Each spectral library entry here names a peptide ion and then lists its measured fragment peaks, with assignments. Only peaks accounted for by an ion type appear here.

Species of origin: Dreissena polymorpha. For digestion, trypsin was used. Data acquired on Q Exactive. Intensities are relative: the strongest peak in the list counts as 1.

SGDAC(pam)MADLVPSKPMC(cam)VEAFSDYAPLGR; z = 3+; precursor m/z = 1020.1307
2024.971,0.28 y18
1712.781,1.00 y15
1484.693,0.18 y13
1364.644,0.11 y24²⁺
1324.644,0.34 y12
1225.590,0.74 y11
1207.597,0.11 y11-H2O
1096.544,0.59 y10
1062.523,0.19 y19²⁺
1025.504,0.62 y9
1012.986,0.79 y18²⁺
920.940,0.17 y16²⁺
878.439,0.68 y8
856.890,0.13 y15²⁺
822.275,0.15 b8
791.405,0.24 y7
676.379,0.89 y6
513.319,0.27 y5
505.170,0.12 b5
442.278,0.54 y4
425.249,0.17 y4-NH3
389.129,0.14 int(PMC(cam))
331.125,0.21 b4
318.113,0.12 int(MAD)
313.187,0.89 int(PSK)
300.156,0.17 int(ADL)
260.085,0.40 b3
229.120,0.11 int(DL)
216.135,0.38 int(SK)
Probability correct: 90%